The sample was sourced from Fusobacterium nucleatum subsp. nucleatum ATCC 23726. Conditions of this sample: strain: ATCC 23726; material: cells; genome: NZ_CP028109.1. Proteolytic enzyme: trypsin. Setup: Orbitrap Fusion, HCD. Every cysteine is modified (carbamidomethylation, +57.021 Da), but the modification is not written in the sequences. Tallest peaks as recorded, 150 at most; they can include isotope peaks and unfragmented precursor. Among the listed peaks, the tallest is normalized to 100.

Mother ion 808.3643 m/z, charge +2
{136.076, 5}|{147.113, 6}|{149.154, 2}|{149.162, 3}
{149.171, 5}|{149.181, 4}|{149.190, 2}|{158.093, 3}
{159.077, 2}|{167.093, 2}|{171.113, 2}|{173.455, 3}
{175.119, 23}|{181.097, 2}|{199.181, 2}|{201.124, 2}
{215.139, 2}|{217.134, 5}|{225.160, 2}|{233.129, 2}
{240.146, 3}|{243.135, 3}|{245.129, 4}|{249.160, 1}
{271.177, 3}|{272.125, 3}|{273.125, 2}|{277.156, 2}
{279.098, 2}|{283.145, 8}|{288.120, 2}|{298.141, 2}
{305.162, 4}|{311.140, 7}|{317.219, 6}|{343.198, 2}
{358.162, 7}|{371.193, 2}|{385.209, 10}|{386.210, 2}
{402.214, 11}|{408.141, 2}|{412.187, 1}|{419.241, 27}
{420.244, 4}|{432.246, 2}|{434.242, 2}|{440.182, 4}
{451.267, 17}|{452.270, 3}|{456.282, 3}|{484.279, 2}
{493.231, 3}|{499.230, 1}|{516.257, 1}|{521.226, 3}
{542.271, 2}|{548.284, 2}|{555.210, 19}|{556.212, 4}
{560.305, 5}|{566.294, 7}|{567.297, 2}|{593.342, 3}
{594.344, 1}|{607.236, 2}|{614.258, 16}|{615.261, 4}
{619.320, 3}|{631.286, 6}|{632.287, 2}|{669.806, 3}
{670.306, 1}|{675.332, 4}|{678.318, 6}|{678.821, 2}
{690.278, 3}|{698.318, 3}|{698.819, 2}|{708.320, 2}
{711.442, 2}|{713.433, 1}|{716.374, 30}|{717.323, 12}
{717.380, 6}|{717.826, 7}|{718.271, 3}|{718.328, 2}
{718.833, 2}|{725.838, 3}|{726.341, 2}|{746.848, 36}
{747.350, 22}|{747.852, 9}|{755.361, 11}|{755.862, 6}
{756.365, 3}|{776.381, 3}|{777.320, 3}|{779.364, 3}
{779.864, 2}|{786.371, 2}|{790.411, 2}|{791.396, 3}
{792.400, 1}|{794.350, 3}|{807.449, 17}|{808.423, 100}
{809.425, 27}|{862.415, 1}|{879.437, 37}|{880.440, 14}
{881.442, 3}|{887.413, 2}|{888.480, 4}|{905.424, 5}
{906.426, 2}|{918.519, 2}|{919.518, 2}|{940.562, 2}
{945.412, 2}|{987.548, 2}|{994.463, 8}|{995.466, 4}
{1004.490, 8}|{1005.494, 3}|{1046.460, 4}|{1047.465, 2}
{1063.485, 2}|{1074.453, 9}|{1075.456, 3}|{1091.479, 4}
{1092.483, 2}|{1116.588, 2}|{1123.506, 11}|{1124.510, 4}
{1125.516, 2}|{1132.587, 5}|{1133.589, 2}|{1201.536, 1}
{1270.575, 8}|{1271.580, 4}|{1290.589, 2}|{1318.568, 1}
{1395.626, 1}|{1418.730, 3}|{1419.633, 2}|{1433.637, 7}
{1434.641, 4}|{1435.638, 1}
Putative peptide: [Acetyl]-M[Oxidation]RFEDYPAEPFR
Confidence: 99%
Share of listed intensity explained: 28% | Backbone bonds with an ion: 9 of 11 | Protein match: Tyrosine phenol-lyase (tpl, Q8RHM6) | Protein positions: 1-12 | Precursor neutral mass: 1614.714 Da | Residues the ladder does not order: M1-R2, P10-F11
Explained peaks: {"136.076": "Imm-Y", "158.093": "y1-NH3", "175.119": "y1", "298.141": "internal-PAE", "305.162": "y2-NH3", "402.214": "y3-NH3", "408.141": "internal-EDY", "419.241": "y3", "420.244": "y3 isotope", "548.284": "y4", "555.210": "internal-FEDY", "556.212": "internal-FEDY isotope", "619.320": "y5", "716.374": "y6", "717.380": "y6 isotope", "862.415": "y7-NH3", "879.437": "y7", "880.440": "y7 isotope", "881.442": "y7 2nd isotope", "994.463": "y8", "995.466": "y8 isotope", "1123.506": "y9", "1124.510": "y9 isotope", "1125.516": "y9 2nd isotope", "1270.575": "y10", "1271.580": "y10 isotope"}